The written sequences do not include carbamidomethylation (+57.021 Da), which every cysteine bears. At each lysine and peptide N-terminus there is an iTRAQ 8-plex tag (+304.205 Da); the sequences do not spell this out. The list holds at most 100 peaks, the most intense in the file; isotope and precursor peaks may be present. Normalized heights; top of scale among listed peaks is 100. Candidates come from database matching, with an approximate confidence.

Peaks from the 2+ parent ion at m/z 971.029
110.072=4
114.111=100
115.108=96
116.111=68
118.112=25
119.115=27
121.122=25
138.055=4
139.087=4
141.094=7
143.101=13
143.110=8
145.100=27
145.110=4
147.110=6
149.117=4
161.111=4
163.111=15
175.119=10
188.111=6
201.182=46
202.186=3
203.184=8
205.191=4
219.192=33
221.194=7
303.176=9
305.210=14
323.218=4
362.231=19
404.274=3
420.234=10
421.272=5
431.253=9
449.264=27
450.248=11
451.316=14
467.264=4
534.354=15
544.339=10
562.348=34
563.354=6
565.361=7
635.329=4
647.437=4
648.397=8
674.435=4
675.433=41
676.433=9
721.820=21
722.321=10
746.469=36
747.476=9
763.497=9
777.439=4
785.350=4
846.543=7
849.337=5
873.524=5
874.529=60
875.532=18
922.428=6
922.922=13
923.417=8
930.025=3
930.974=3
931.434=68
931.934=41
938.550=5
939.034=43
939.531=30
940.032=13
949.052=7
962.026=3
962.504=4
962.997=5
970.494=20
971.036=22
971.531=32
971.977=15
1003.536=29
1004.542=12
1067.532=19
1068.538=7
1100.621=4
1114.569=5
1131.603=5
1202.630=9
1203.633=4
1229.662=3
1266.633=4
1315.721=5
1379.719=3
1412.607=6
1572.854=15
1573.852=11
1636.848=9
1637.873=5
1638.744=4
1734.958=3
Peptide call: GSILAQPEEM(ox)NK, secure
Mods: oxidation on M10; Formula: C69[13C]14H141N21[15N]2O27S; Share of listed intensity explained: 61%; Backbone bonds with an ion: 10 of 11; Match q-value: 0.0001; Protein: Cystathionine beta-synthase (C7M84_021871, A0A3R7PF73); Protein's organism: Penaeus vannamei; Order taken from the database: P7-E8
Fragment annotation: reporter ion = 114.111 | reporter ion = 115.108 | reporter ion = 116.111 | reporter ion = 118.112 | reporter ion = 119.115 | reporter ion = 121.122 | tag ion = 305.210 | b1 = 362.231 | a2 = 421.272 | b2-H2O = 431.253 | b2 = 449.264 | y1 = 451.316 | a3 = 534.354 | b3-H2O = 544.339 | b3 = 562.348 | b3 13C = 563.354 | y2 = 565.361 | a4 = 647.437 | y3-CH4SO = 648.397 | b4 = 675.433 | b4 13C = 676.433 | b5 = 746.469 | b5 13C = 747.476 | y4-CH4SO = 777.439 | b6 = 874.529 | b6 13C = 875.532 | parent-CH4SO++ = 939.034 | parent-CH4SO++ 13C = 939.531 | parent-CH4SO++ 13C2 = 940.032 | parent-H2O++ = 962.026 | parent++ = 971.036 | parent++ 13C = 971.531 | y6-CH4SO = 1003.536 | y6-CH4SO 13C = 1004.542 | y6 = 1067.532 | y6 13C = 1068.538 | b8 = 1100.621 | y8-CH4SO = 1202.630 | y8-CH4SO 13C = 1203.633 | b9 = 1229.662 | y8 = 1266.633 | y9-CH4SO = 1315.721 | y9 = 1379.719

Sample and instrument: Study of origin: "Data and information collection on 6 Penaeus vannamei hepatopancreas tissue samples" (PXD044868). Sample from Penaeus vannamei. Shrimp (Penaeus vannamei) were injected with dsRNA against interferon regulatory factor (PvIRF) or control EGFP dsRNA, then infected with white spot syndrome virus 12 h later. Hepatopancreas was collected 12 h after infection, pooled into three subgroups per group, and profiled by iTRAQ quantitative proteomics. Peptides were produced with trypsin as the protease. Spectra were acquired on Q Exactive HF.